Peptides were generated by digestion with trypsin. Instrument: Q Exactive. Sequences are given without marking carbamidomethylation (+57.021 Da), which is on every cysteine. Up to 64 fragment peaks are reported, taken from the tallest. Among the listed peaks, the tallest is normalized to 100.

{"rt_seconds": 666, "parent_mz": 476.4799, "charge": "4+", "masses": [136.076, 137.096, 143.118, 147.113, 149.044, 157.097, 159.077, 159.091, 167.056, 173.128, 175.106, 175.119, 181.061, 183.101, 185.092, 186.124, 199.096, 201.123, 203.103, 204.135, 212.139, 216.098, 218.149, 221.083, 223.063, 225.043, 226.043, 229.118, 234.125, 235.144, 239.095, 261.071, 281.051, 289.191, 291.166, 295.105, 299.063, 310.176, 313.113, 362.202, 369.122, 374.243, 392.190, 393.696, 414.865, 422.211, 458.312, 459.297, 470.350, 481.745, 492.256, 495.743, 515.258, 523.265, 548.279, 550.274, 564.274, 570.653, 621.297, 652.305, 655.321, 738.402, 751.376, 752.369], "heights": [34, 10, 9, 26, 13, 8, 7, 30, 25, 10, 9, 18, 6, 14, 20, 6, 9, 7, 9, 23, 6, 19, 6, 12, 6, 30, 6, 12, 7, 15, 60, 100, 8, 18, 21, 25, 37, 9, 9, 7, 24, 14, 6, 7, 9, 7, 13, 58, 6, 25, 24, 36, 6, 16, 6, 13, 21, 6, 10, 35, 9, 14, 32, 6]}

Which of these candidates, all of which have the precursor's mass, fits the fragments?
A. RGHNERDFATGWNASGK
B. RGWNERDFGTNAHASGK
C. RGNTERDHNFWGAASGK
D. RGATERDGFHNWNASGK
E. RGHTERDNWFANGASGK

The answer is D, RGATERDGFHNWNASGK. Ion types: b and y; matched: 6 for A, 4 for B, 4 for C, 10 for D and 5 for E.

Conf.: 0.99
Marked peaks: 147.113 -> y(1); 159.091 -> immonium W; 186.124 -> y(2)-H2O; 204.135 -> y(2); 291.166 -> y(3); 362.202 -> y(4); 393.696 -> b(7)^2+; 422.211 -> b(8)^2+; 495.743 -> b(9)^2+; 515.258 -> b(5); 564.274 -> b(10)^2+; 621.297 -> b(11)^2+